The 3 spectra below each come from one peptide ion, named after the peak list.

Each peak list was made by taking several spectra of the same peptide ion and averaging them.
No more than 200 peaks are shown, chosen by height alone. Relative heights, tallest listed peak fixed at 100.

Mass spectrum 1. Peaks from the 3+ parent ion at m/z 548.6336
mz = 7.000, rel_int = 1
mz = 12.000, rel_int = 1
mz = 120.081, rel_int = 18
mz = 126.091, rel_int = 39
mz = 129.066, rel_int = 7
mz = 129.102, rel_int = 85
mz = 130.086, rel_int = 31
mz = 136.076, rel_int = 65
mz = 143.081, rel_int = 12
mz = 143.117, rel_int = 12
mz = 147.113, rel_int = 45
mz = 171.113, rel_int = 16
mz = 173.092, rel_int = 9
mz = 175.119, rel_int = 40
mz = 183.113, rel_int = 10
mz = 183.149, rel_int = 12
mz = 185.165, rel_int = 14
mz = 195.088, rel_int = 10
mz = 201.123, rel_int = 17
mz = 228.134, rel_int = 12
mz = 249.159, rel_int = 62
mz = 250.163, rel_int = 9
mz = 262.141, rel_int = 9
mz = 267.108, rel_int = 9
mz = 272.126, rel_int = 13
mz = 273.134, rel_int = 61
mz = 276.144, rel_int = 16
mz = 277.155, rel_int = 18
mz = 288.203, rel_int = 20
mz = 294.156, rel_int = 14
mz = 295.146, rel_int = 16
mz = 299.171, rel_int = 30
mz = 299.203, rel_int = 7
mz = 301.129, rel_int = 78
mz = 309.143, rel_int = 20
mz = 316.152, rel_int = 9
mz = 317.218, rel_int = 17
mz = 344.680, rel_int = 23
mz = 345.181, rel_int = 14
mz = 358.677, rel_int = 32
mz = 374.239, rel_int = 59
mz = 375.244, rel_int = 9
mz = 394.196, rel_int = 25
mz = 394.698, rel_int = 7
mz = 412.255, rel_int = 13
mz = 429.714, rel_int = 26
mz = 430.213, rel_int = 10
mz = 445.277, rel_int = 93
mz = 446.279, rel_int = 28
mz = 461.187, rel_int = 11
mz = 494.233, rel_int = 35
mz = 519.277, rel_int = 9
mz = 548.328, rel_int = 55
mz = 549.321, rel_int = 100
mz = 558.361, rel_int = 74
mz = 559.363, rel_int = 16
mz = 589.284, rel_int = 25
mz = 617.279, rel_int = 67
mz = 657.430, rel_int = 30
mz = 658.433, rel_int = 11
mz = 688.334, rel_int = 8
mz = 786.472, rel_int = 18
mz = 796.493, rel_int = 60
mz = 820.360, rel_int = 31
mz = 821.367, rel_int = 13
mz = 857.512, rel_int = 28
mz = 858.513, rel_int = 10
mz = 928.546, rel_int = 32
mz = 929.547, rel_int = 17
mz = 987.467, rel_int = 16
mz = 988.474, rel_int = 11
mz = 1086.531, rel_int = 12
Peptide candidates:
* GVHEGHVAAEVIAGK[Acetyl]K (0.99)
Matched intensity: 59%
Protein match: Dihydrolipoyl dehydrogenase (lpdA, P0A9P0)
Residues: 324-339
Peak annotations:
K(ac)-NH3 immonium: 126.091
int. AG: 129.066
a2: 129.102
y1-NH3: 130.086
int. AA: 143.081
K(ac) immonium: 143.117
y1: 147.113
int. VA: 171.113
int. GH: 195.088
int. GK[Acetyl]: 228.134
int. HE: 267.108
int. AAE: 272.126
b3-H2O: 276.144
b3: 294.156
int. AGK[Acetyl]: 299.171
y2-H2O: 299.203
b6++: 309.143
y2: 317.218
b7++: 358.677
y3: 374.239
y3 isotope: 375.244
b8++: 394.196
b8++ isotope: 394.698
int. IAGK[Acetyl]: 412.255
b9++: 429.714
b9++ isotope: 430.213
y4: 445.277
y4 isotope: 446.279
int. HEGH: 461.187
b10++: 494.233
y5: 558.361
y5 isotope: 559.363
a6: 589.284
b6: 617.279
y6: 657.430
y6 isotope: 658.433
y7: 786.472
y8: 857.512
y8 isotope: 858.513
y9: 928.546
y9 isotope: 929.547
b10: 987.467
b10 isotope: 988.474
b11: 1086.531

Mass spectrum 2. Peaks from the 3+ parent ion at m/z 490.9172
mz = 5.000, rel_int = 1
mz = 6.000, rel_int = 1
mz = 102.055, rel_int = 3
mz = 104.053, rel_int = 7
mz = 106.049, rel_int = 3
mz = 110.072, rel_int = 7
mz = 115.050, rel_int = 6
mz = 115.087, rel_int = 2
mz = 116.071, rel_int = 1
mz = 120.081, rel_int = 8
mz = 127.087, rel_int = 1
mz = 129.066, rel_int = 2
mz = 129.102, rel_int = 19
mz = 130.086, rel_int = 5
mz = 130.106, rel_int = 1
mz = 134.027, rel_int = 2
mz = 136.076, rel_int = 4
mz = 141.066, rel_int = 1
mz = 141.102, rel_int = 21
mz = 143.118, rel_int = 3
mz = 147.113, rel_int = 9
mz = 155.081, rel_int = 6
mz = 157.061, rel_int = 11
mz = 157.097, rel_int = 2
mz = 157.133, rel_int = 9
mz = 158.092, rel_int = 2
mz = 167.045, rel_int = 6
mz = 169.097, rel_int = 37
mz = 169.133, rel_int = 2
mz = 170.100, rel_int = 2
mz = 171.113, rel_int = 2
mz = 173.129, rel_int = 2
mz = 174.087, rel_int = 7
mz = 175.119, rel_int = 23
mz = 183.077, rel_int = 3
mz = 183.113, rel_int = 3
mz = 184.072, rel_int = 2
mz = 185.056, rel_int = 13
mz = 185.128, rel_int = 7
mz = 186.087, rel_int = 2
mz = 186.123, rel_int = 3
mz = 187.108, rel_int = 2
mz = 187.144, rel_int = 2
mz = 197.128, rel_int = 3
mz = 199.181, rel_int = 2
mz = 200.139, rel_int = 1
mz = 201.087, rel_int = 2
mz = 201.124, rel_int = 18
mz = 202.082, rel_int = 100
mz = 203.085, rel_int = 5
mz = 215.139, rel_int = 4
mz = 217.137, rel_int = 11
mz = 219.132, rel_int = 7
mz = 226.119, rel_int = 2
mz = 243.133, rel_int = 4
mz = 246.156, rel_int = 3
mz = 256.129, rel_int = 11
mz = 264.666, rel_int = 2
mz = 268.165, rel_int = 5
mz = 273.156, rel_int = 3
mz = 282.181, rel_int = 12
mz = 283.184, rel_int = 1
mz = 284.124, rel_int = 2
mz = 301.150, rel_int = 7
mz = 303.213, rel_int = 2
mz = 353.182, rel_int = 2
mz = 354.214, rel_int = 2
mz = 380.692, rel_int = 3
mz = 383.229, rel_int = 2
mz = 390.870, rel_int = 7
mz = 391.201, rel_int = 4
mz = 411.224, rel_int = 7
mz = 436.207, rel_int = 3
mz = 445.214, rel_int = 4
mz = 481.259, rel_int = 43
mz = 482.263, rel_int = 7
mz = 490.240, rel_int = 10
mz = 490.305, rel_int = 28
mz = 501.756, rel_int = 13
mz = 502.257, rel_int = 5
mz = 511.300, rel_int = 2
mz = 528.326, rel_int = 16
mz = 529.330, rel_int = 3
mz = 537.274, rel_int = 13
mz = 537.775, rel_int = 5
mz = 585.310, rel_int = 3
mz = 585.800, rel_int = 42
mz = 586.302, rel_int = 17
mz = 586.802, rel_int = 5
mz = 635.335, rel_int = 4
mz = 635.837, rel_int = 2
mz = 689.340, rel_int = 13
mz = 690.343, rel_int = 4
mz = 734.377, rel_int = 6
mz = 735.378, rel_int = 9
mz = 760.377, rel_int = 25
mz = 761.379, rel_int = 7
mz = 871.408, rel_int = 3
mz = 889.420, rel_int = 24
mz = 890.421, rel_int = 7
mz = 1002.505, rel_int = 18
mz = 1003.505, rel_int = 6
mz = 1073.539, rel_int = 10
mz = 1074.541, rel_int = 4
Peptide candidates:
* SNVPALEAC[Carboxymethyl]PQKR (0.99)
Matched intensity: 67%
Protein match: Small ribosomal subunit protein uS12 (rpsL, P0A7S3)
Residues: 19-31
Peak annotations:
E immonium: 102.055
int. PA-CO: 141.102
int. AL-CO: 157.133
y1-NH3: 158.092
int. PA: 169.097
int. VP-CO: 169.133
int. PA isotope: 170.100
a2: 174.087
y1: 175.119
int. EA-H2O: 183.077
b2-H2O: 184.072
b2-NH3: 185.056
int. AL: 185.128
int. VP: 197.128
int. EA: 201.087
b2: 202.082
b2 isotope: 203.085
int. LE-CO: 215.139
int. PQ: 226.119
int. LE: 243.133
y4++: 264.666
int. VPA: 268.165
a3: 273.156
int. PAL: 282.181
int. PAL isotope: 283.184
b3-NH3: 284.124
b3: 301.150
y2: 303.213
int. PQK: 354.214
y6++: 380.692
y10+++: 390.870
y10+++ isotope: 391.201
int. PALE: 411.224
y7-H2O++: 436.207
y7++: 445.214
int. PALEA: 482.263
y8++: 501.756
y8++ isotope: 502.257
y4-NH3: 511.300
y4: 528.326
y4 isotope: 529.330
y9++: 537.274
y9++ isotope: 537.775
y10++: 585.800
y10++ isotope: 586.302
y10++ 2nd isotope: 586.802
y11++: 635.335
y11++ isotope: 635.837
y5: 689.340
y5 isotope: 690.343
y6: 760.377
y6 isotope: 761.379
y7-H2O: 871.408
y7: 889.420
y7 isotope: 890.421
y8: 1002.505
y8 isotope: 1003.505
y9: 1073.539
y9 isotope: 1074.541

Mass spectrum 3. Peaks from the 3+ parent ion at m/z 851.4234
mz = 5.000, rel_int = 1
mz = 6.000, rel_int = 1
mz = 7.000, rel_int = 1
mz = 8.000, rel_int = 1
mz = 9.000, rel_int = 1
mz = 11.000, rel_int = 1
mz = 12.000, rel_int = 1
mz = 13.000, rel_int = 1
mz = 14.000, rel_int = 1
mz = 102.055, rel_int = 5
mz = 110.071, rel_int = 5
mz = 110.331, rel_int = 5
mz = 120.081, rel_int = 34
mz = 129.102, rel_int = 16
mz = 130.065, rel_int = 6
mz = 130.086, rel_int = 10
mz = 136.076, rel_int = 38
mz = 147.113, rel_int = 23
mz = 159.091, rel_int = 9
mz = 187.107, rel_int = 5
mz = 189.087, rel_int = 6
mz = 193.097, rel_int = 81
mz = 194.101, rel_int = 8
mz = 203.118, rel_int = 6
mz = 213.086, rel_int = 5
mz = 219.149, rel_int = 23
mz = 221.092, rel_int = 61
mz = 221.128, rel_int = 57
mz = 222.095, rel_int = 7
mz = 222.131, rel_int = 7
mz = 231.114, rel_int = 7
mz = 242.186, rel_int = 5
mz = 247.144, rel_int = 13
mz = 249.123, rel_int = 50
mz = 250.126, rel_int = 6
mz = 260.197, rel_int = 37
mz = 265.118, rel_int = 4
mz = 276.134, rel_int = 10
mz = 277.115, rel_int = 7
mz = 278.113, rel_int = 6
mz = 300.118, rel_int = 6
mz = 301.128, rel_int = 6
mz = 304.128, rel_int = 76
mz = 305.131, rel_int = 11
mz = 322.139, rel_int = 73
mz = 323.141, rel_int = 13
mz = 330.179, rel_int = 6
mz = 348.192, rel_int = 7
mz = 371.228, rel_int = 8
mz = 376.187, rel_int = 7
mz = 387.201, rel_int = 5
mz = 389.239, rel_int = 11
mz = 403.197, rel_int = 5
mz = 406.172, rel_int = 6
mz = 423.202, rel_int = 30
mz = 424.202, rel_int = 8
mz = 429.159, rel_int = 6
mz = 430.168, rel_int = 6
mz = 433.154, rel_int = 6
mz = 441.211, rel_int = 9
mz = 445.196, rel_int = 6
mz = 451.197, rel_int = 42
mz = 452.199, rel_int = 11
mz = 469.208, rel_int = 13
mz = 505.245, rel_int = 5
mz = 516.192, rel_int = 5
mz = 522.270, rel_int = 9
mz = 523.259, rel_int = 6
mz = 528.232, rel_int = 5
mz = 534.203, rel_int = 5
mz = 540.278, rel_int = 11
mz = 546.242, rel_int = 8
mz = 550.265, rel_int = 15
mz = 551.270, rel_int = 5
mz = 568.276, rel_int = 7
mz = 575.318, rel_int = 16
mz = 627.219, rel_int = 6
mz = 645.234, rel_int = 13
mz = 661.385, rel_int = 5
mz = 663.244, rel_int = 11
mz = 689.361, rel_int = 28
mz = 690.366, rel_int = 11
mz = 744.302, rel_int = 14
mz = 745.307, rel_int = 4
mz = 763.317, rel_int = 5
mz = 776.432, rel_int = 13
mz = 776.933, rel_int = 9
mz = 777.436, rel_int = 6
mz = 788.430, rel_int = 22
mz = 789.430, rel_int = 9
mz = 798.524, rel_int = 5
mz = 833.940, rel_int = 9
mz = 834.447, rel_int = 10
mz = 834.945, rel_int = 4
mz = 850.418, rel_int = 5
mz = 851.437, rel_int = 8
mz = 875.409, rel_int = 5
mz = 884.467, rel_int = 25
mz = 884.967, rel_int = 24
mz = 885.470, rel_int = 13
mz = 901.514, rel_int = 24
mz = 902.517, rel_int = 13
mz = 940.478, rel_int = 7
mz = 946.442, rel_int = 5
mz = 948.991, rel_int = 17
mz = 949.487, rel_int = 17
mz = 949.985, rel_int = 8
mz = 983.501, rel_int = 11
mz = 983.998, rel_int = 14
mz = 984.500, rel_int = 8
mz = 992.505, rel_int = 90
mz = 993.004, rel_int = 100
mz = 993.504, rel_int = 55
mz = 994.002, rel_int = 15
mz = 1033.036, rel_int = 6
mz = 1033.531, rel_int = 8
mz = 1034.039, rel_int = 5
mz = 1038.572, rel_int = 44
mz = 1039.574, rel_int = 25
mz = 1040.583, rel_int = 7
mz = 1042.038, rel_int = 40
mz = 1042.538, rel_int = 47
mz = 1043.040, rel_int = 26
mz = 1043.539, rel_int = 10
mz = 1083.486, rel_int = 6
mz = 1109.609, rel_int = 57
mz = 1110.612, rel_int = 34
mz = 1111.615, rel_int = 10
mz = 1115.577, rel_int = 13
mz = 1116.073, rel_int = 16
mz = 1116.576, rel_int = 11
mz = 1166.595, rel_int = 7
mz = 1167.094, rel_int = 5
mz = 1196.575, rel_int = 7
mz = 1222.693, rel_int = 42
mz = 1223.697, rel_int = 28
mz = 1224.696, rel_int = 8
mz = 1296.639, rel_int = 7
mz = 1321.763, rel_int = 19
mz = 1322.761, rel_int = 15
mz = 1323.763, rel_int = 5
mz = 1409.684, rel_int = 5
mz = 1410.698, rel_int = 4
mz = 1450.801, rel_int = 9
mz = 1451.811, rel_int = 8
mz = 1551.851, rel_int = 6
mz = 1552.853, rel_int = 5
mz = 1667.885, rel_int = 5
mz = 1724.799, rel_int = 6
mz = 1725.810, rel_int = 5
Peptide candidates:
* GYTF[Deamidated]VSETDTEVIAHLVNWELK (0.99)
Matched intensity: 72%
Protein match: Glutamine--fructose-6-phosphate aminotransferase [isomerizing] (glmS, P17169)
Residues: 116-137
Peak annotations:
E immonium: 102.055
H immonium: 110.071
F immonium: 120.081
y1-H2O: 129.102
y1-NH3: 130.086
Y immonium: 136.076
y1: 147.113
W immonium: 159.091
int. VS: 187.107
a2: 193.097
a2 isotope: 194.101
b2: 221.092
b2 isotope: 222.095
y2-H2O: 242.186
y2: 260.197
int. YT: 265.118
int. NW: 301.128
b3-H2O: 304.128
b3-H2O isotope: 305.131
b3: 322.139
b3 isotope: 323.141
y3-H2O: 371.228
y3: 389.239
int. NWE: 430.168
int. SETD: 433.154
int. DTEV: 445.196
y4: 575.318
y11++: 661.385
y5: 689.361
y5 isotope: 690.366
y13++: 776.432
y13++ isotope: 776.933
y13++ 2nd isotope: 777.436
y6: 788.430
y6 isotope: 789.430
y14++: 833.940
y14++ isotope: 834.447
y14++ 2nd isotope: 834.945
y15++: 884.467
y15++ isotope: 884.967
y15++ 2nd isotope: 885.470
y7: 901.514
y7 isotope: 902.517
y16-NH3++: 940.478
y16++: 948.991
y16++ isotope: 949.487
y16++ 2nd isotope: 949.985
y17-H2O++: 983.501
y17-H2O++ isotope: 983.998
y17-H2O++ 2nd isotope: 984.500
y17++: 992.505
y17++ isotope: 993.004
y17++ 2nd isotope: 993.504
y17++ 3rd isotope: 994.002
y18-H2O++: 1033.036
y18-H2O++ isotope: 1033.531
y18-H2O++ 2nd isotope: 1034.039
y8: 1038.572
y8 isotope: 1039.574
y8 2nd isotope: 1040.583
y18++: 1042.038
y18++ isotope: 1042.538
y18++ 2nd isotope: 1043.040
y18++ 3rd isotope: 1043.539
y9: 1109.609
y9 isotope: 1110.612
y9 2nd isotope: 1111.615
y20++: 1166.595
y20++ isotope: 1167.094
y10: 1222.693
y10 isotope: 1223.697
y10 2nd isotope: 1224.696
y11: 1321.763
y11 isotope: 1322.761
y11 2nd isotope: 1323.763
y12: 1450.801
y12 isotope: 1451.811
y13: 1551.851
y13 isotope: 1552.853

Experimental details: Derived from Escherichia coli. MS2 fragmentation method: HCD.